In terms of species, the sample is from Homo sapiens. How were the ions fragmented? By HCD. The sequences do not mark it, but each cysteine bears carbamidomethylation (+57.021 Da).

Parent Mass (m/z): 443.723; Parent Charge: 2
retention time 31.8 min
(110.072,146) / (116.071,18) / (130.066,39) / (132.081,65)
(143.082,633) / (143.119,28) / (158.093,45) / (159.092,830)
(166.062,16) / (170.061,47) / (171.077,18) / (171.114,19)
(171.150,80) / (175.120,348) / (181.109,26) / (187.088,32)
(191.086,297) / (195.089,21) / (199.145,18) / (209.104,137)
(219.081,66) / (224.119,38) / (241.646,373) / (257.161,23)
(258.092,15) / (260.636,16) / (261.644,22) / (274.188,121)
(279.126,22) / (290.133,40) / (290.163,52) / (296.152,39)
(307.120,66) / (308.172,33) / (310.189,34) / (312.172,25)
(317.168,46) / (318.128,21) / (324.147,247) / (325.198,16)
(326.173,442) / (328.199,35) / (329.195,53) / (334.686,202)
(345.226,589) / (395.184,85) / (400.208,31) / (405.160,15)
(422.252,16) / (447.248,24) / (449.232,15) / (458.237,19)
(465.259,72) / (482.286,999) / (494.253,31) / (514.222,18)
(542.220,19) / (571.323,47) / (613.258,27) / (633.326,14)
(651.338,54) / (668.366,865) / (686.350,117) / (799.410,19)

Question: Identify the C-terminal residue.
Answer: R, arginine.

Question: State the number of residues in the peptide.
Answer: The peptide has 7 residues.

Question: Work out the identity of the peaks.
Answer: 482.29 -> y4 | 668.37 -> y5 | 159.09 -> immonium W | 345.23 -> y3 | 326.17 -> y5-NH3²⁺ | 241.65 -> y4²⁺ | 175.12 -> y1 | 191.09 -> a2 | 324.15 -> internal WH | 334.69 -> y5²⁺ | 110.07 -> immonium H | 209.10 -> internal HA | 274.19 -> y2 | 395.18 -> internal WHA | 465.26 -> y4-NH3 | 219.08 -> b2 | 651.34 -> y5-NH3 | 158.09 -> y1-NH3 | 290.13 -> internal MW-CO | 296.15 -> internal WH-CO | 328.20 -> y3-NH3 | 308.17 -> internal HAV | 400.21 -> y6²⁺ | 494.25 -> internal WHAV | 143.12 -> internal AV-CO | 613.26 -> b5 | 181.11 -> internal HA-CO | 257.16 -> y2-NH3 | 318.13 -> internal MW | 799.41 -> y6 | 171.11 -> internal AV | 542.22 -> b4 | 514.22 -> a4 | 405.16 -> b3

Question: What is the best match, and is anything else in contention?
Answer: SMWHAVR [very strong, 99%]

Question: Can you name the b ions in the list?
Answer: b2, b3, b4 and b5.

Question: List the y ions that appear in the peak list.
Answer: y1, y2, y3, y4, y5 and y6.

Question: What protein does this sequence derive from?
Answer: Synaptotagmin-12 (SYT12, Q8IV01), residues 413 to 419.

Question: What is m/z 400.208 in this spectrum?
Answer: The signal at m/z 400.208 corresponds to y6²⁺, namely the last 6 residues (MWHAVR), charge 2+.